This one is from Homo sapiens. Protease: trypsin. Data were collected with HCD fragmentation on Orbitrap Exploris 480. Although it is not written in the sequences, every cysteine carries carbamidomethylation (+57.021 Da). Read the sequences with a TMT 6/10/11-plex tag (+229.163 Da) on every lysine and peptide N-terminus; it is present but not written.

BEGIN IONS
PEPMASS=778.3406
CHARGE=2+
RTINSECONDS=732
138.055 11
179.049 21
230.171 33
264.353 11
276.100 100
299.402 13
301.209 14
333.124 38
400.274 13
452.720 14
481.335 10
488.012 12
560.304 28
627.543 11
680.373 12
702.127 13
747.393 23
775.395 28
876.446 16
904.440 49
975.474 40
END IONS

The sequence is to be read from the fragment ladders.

Precursor neutral mass is 1554.667 Da (m/z 778.3406, charge state 2+).

y ions in order from the C-terminus, measured from water plus a proton (19.018):
y1 179.049: +160.031 = C(+57.02)
y2 276.100: +97.051 = P
y3 333.124: +57.024 = G
The gap from the last y ion to the whole peptide (MH+) is 1222.55, which corresponds to an unassigned stretch

From a start of one proton (1.007), the b ions read from the N-terminal end:
b1 301.209: +300.202 = A with the terminal +229.16
b2 400.274: +99.065 = V
b3 560.304: +160.030 = C(+57.02)
b5 775.395: +215.091 = a gap (could be N + T, or Q + S, in either order)
b6 904.440: +129.045 = E
b7 975.474: +71.034 = A

From b 975.474, y 333.124 and the neutral mass: 248.08 = a gap (could be M(+15.99) + T, in either order)

Together the steps give AVC{215.091}EA{248.08}GPC, with each open stretch written as its mass.

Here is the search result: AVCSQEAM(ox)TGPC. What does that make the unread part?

215.091: SQ, 215.091 by calculation
248.08: M(ox)T, 248.083 by calculation
Peptide mass: 1554.668 Da (calculated).

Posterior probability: 99%
Matched peaks: y1 at 179.05; y2 at 276.10; y3 at 333.12; b1 at 301.21; b2 at 400.27; b3 at 560.30; b5 at 775.40; b6 at 904.44; b7 at 975.47; a6 at 876.45; intact tag at 230.17